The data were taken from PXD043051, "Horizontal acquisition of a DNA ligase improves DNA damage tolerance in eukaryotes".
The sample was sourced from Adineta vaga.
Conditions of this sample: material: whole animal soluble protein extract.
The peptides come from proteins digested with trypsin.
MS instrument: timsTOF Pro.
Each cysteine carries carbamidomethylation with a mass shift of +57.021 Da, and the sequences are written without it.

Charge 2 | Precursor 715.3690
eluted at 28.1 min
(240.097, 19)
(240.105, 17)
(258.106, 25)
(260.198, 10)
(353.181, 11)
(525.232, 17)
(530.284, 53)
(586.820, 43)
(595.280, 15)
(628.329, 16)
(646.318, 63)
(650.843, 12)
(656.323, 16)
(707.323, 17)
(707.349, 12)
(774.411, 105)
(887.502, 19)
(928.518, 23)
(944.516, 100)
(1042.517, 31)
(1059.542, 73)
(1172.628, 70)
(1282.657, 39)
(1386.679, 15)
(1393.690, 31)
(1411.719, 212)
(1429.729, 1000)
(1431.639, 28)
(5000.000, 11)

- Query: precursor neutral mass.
  From (m/z − 1.00728) × 2 we get 1428.723 Da.

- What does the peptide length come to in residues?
  12 residues long.

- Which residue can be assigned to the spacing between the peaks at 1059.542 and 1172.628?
  The gap amounts to 113.086; the matching residue is leucine or isoleucine (L/I) at residue mass 113.084.

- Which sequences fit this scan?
  EQIDGIKDENIR (confidence 0.99)

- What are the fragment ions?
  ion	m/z
y5	646.318
y6 +K	774.411
y7 +I	887.502
y8 +G	944.516
y9 +D	1059.542
y9^2	530.284
y10 +I	1172.628
y10^2	586.820
y11^2 +Q	650.843
b2 +EQ	258.106
b6	656.323
y9-NH3	1042.517
y11-H2O	1282.657
b2-H2O	240.097
b3-H2O	353.181
b5-H2O	525.232
a6	628.329
p	1429.729